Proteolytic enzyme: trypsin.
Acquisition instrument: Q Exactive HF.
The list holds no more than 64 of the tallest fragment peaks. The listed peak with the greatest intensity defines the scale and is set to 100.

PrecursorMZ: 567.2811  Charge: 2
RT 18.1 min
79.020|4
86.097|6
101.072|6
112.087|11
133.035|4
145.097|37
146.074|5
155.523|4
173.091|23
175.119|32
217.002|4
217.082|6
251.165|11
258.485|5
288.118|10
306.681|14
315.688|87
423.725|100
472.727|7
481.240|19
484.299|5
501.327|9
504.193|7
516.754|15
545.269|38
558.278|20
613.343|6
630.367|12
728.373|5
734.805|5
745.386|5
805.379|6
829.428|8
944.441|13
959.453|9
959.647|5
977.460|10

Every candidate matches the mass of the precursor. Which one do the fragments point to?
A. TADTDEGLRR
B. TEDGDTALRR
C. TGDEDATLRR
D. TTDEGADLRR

Option A: TADTDEGLRR.

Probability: 99%
What each peak is: 86.097 (imm L/I), 112.087 (imm R-NH3), 145.097 (a_2), 173.091 (b_2), 175.119 (y_1), 217.082 (DT internal), 288.118 (b_3), 306.681 (y_5-H2O^2), 315.688 (y_5^2), 423.725 (y_7^2), 472.727 (y_8-NH3^2), 481.240 (y_8^2), 484.299 (y_4-NH3), 501.327 (y_4), 504.193 (b_5), 516.754 (y_9^2), 558.278 (precursor-H2O^2), 613.343 (y_5-NH3), 630.367 (y_5), 728.373 (y_6-NH3), 745.386 (y_6), 829.428 (y_7-NH3), 944.441 (y_8-NH3), 959.453 (b_9)